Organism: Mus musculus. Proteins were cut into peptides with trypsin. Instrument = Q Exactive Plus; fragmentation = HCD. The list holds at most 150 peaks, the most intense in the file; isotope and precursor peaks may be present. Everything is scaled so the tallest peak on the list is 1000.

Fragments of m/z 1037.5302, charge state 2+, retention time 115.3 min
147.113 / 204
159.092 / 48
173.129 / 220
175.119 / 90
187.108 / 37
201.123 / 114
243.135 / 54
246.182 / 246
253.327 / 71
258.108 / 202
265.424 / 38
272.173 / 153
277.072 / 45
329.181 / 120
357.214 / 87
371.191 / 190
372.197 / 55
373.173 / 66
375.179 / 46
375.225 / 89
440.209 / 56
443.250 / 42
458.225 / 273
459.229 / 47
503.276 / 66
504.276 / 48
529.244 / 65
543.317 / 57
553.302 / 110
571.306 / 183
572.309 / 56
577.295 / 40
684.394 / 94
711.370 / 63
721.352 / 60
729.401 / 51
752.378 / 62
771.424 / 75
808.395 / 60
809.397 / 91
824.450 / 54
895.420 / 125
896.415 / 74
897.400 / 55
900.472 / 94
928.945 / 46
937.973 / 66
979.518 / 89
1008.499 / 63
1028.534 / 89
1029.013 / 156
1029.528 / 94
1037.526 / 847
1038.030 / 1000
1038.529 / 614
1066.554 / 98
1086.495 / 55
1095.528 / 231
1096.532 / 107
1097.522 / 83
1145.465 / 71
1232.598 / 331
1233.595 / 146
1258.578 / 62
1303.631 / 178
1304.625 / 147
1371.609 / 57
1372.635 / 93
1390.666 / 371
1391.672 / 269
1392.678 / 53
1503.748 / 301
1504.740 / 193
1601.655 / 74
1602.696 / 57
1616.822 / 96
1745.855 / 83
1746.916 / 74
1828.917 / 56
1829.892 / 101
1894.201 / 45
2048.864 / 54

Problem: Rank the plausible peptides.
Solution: SLQELLSAHSLSSW[Dioxidation]GAEVK [highly likely, 90%]

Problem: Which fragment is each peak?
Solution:
147.113 → y1
159.092 → imm W
173.129 → a2
201.123 → b2
243.135 → int(EL)
246.182 → y2
258.108 → int(QE)
329.181 → b3
357.214 → y3-H2O
371.191 → int(LQE)
372.197 → int(LQE) isotope
375.225 → y3
440.209 → b4-H2O
443.250 → int(ELLS)
458.225 → b4
459.229 → b4 isotope
503.276 → y5
543.317 → a5
553.302 → b5-H2O
571.306 → b5
572.309 → b5 isotope
684.394 → b6
721.352 → y6
752.378 → y14++
771.424 → b7
808.395 → y7
824.450 → b8-H2O
895.420 → y8
928.945 → y17-NH3++
979.518 → b9
1008.499 → y9
1028.534 → p-H2O++
1029.013 → p-NH3++
1037.526 → p++
1038.030 → p++ isotope
1038.529 → p++ 2nd isotope
1066.554 → b10
1095.528 → y10
1096.532 → y10 isotope
1232.598 → y11
1233.595 → y11 isotope
1303.631 → y12
1304.625 → y12 isotope
1372.635 → y13-H2O
1390.666 → y13
1391.672 → y13 isotope
1392.678 → y13 2nd isotope
1503.748 → y14
1504.740 → y14 isotope
1616.822 → y15
1745.855 → y16